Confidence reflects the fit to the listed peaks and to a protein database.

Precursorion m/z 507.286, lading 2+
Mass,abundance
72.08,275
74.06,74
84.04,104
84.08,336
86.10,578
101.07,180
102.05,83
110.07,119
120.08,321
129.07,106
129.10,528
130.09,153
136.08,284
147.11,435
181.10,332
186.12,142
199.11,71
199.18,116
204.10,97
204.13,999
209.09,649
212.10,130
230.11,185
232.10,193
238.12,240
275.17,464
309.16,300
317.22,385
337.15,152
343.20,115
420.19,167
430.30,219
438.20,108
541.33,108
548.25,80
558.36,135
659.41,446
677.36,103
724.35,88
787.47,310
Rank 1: EPGATQILGK (confidence 99%)
PTMs: none; Chemical formula: C44H76N12O15; Calculated monoisotopic mass: 1012.5553 Da; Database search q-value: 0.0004; Protein: Chitin synthase 3 complex protein CSI2 (CSI2, Q08054); Protein positions: 280-289; Measured neutral mass: 1012.557 Da
Assignments: 74.06 is Imm-T, 84.04 is Imm-E-H2O, 84.08 is Imm-K-NH3, 86.10 is Imm-L/I, 101.07 is Imm-Q, 102.05 is a1+, 129.07 is internal-GA, 129.10 is y1-H2O+, 130.09 is y1-NH3+, 147.11 is y1+, 186.12 is y2-H2O+, 199.11 is a2+, 204.13 is y2+, 209.09 is b2-H2O+, 212.10 is internal-TQ-H2O, 230.11 is internal-TQ, 317.22 is y3+, 337.15 is b4-H2O+, 343.20 is internal-TQI, 430.30 is y4+, 438.20 is b5-H2O+, 541.33 is y5-NH3+, 558.36 is y5+, 659.41 is y6+, 787.47 is y8+

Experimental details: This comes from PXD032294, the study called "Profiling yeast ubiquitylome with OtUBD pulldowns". Species of origin: Saccharomyces cerevisiae. Recorded for this sample: material: whole cell lysate, affinity pulldown eluate; medium: YPD; time: mid-exponential phase. Protein cleavage by trypsin. What were the spectra measured on? Q Exactive.